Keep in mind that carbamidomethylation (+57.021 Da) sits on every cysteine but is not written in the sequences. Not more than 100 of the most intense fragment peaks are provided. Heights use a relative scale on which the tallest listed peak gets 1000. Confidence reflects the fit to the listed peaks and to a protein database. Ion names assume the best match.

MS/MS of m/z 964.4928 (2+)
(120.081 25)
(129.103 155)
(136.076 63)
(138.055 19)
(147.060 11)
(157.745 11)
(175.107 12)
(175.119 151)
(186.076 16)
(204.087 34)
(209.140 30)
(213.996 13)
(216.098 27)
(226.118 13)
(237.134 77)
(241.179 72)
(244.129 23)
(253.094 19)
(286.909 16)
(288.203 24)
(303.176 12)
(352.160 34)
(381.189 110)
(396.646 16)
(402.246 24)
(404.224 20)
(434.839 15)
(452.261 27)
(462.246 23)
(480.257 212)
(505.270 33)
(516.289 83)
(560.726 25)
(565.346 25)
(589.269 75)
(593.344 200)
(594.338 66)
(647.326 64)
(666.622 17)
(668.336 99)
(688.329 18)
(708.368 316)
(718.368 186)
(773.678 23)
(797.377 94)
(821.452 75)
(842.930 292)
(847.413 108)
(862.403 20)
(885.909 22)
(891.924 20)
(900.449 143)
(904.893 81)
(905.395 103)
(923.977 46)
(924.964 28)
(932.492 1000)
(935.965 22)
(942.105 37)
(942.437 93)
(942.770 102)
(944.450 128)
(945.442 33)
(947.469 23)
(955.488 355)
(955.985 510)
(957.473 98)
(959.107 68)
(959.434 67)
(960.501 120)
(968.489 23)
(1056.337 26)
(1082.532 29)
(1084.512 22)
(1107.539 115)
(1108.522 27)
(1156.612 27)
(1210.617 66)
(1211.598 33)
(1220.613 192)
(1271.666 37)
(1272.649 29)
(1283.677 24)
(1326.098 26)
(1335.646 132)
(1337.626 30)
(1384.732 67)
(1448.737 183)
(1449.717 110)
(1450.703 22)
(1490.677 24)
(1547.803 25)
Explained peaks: 175.12 (y1), 288.20 (y2), 402.25 (y3), 516.29 (y4), 647.33 (y5), 718.37 (y6), 847.41 (y7), 960.50 (y8), 1107.54 (y9), 1220.61 (y10), 1335.65 (y11), 1448.74 (y12), 1547.80 (y13), 842.93 (y14 2+), 900.45 (y15 2+), 244.13 (b2), 381.19 (b3), 480.26 (b4), 593.34 (b5), 708.37 (b6), 821.45 (b7), 968.49 (b8), 1210.62 (b10), 1156.61 (y10-CH4SO), 1384.73 (y12-CH4SO), 891.92 (y15-NH3 2+), 226.12 (b2-H2O), 462.25 (b4-H2O), 452.26 (a4), 565.35 (a5), 932.49 (prec-CH4SO 2+), 955.49 (prec-H2O 2+), 955.99 (prec-NH3 2+), 209.14 (int HV-CO), 237.13 (int HV), 253.09 (int DH), 352.16 (int DHV)
Peptide call: KDHVLDLM[Oxidation]LEAMNNLR [0.99]
PTMs: oxidation on M8; Elemental formula: C81H138N24O26S2; Monoisotopic mass: 1926.9656 Da; Matched intensity: 68%; Bonds covered: 15 of 15; From protein: Polypeptide N-acetylgalactosaminyltransferase 6 (GALNT6, Q8NCL4); Position in protein: 50-65; Organism: Homo sapiens

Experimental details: The sample was obtained from Homo sapiens. Digestion protease: trypsin. Precursors were fragmented using HCD.